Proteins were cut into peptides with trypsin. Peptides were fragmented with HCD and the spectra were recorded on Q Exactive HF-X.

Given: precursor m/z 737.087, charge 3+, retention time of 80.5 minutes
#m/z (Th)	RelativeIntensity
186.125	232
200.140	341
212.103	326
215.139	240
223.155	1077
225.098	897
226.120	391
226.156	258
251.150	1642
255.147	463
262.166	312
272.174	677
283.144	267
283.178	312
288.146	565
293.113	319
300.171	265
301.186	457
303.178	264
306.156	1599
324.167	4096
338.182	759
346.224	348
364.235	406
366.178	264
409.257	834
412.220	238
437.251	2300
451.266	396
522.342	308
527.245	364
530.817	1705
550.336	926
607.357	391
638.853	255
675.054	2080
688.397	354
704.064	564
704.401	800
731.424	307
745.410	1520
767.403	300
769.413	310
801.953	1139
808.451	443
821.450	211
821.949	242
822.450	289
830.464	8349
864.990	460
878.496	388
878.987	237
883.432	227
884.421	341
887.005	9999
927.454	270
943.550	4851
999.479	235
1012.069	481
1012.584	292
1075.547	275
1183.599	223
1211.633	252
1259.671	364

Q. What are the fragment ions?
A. y_2 +PR (272.17) | y_9++ (530.82) | y_11++ +TD (638.85) | y_13++ +NV (745.41) | y_14++ +I (801.95) | y_15++ +G (830.46) | y_16++ +L (887.01) | y_17++ +L (943.55) | y_18++ +H (1012.07) | y_18+++ (675.05) | y_19+++ +S (704.06) | b_3 +VSH (324.17) | b_4 +L (437.25) | b_5 +L (550.34) | b_6 +G (607.36) | y_2-NH3 (255.15) | y_11-NH3 (1259.67) | y_15-NH3++ (821.95) | y_16-NH3++ (878.50) | b_3-H2O (306.16) | a_4 (409.26) | a_5 (522.34) | LT internal (215.14) | HL-CO internal (223.16) | SH internal (225.10) | HL internal (251.15) | SHL internal (338.18) | HLL internal (364.24) | SHLL internal (451.27) | y_19+++ M+1 (704.40) | y_15-NH3++ M+1 (822.45)

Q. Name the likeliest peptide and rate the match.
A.
  VSHLLGINVTDFTRGILTPR, probability 99%